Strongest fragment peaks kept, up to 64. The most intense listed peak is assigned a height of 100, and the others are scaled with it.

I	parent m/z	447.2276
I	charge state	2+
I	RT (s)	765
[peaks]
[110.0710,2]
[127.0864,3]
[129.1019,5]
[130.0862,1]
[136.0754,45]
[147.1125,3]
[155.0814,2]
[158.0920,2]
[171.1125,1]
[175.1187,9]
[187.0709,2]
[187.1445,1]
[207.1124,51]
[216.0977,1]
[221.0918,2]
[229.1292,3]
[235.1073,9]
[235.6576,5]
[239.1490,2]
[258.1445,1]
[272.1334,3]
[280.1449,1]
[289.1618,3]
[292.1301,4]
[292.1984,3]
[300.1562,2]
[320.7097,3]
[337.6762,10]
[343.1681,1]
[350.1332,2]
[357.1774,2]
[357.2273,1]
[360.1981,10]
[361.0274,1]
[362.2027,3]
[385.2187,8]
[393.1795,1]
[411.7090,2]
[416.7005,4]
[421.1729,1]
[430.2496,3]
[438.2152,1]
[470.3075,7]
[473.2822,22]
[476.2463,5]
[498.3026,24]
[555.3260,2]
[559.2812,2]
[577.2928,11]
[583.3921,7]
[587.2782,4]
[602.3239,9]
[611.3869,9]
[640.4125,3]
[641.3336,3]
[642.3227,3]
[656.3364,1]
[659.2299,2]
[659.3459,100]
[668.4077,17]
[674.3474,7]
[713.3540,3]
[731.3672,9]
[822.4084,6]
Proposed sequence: AYGELANR (confidence 99%)
Formula: C38H60N12O13
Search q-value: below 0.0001
Measured neutral mass: 892.441 Da
Annotated peaks: 659.3459 [y6] | 207.1124 [a2] | 136.0754 [imm Y] | 473.2822 [y4] | 360.1981 [y3] | 235.1073 [b2] | 602.3239 [y5] | 175.1187 [y1] | 822.4084 [y7] | 292.1301 [b3] | 587.2782 [b6-H2O] | 642.3227 [y6-NH3] | 641.3336 [y6-H2O] | 272.1334 [y2-NH3] | 289.1618 [y2] | 221.0918 [int YG] | 350.1332 [int YGE] | 187.0709 [int GE] | 300.1562 [int GEL] | 411.7090 [y7++] | 158.0920 [y1-NH3] | 343.1681 [y3-NH3] | 421.1729 [b4]
Probable co-eluting peptide: VRELLGPTNSQK (3+), giving 147.1125 [y1] | 362.2027 [y3] | 385.2187 [b3] | 476.2463 [y4] | 498.3026 [b4] | 577.2928 [y5] | 611.3869 [b5] | 668.4077 [b6] | 674.3474 [y6] | 731.3672 [y7]

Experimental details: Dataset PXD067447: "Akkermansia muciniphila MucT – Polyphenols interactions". The specimen is from Akkermansia muciniphila ATCC BAA-835. The sample: strain: MucT (ATCC BAA-835); material: cells; medium: basal medium; treatment: vehicle control; time: 21 h. Digestion of the proteins employed trypsin. Instrument: Orbitrap Exploris 480 (fragmentation by HCD).